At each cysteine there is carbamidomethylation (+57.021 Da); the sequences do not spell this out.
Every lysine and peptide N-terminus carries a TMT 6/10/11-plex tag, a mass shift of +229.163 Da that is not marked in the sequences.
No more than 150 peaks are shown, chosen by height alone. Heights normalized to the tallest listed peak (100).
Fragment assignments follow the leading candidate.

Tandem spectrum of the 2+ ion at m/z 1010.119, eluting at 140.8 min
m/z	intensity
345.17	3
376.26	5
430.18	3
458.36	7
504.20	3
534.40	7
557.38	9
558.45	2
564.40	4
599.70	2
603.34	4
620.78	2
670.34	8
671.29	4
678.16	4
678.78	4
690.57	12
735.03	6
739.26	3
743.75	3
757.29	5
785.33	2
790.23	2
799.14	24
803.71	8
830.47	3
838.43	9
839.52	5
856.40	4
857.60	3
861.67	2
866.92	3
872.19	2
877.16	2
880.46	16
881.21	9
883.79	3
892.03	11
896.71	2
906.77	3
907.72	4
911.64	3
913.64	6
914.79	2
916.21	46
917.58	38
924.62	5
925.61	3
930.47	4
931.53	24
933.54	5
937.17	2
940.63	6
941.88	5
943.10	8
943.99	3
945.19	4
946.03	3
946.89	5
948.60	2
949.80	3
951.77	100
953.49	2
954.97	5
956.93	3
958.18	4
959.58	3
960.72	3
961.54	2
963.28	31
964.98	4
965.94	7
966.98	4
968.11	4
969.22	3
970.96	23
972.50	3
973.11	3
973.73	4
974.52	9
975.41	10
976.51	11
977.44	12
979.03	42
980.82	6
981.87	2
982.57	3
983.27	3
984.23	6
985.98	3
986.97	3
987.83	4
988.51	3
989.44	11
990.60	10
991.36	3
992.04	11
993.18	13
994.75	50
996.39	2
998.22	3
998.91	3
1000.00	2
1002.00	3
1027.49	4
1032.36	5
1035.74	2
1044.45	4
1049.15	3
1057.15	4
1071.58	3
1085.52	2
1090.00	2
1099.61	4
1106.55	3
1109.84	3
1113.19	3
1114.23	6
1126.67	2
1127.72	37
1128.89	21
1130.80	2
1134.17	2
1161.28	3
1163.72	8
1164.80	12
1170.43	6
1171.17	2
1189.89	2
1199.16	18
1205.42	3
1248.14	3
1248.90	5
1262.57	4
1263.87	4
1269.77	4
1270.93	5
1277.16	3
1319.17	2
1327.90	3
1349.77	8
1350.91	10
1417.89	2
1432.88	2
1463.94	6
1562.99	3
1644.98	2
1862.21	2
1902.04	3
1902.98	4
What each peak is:
y1	376.26
y2	504.20
y3	603.34
y5	830.47
y8	1163.72
y10	1349.77
b1	345.17
b2	458.36
b3	557.38
b4	670.34
b6	856.40
b7	913.64
y6-H2O	975.41
y6-NH3	976.51
b6-H2O	838.43
b3 13C	558.45
b4 13C	671.29
b6-H2O 13C	839.52
b7 13C	914.79
Peptide: DIVISVGIYNLVQK
How sure: very likely
Lower-ranked matches: none close
Modifications: only the fixed ones
Formula: C88[13C]8H161N19[15N]2O25
Explained intensity: 10%
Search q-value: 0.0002
From protein: X-ray repair cross-complementing protein 6 (XRCC6, P12956)
Residues: 266-279
Protein's organism: Homo sapiens
Precursor neutral mass: 2018.223 Da
Residues the ladder does not order: S5-V6, I8-Y9, N10-L11

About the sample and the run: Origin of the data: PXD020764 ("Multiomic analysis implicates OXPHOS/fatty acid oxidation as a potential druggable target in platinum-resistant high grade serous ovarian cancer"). Biological source: Homo sapiens. Sample conditions: material: cells; health: high grade serous ovarian cancer; extract: acetyl-lysine peptide enrichment (acetylome); multiplexed conditions: cell line pairs (platinum-sensitive and resistant), carboplatin 8 h, 24 h or vehicle, plus bridge channel. Proteins were cut into peptides with trypsin. Instrument: Orbitrap Fusion (fragmentation by CID). Low-resolution MS/MS; allow 0.5 m/z on fragment masses.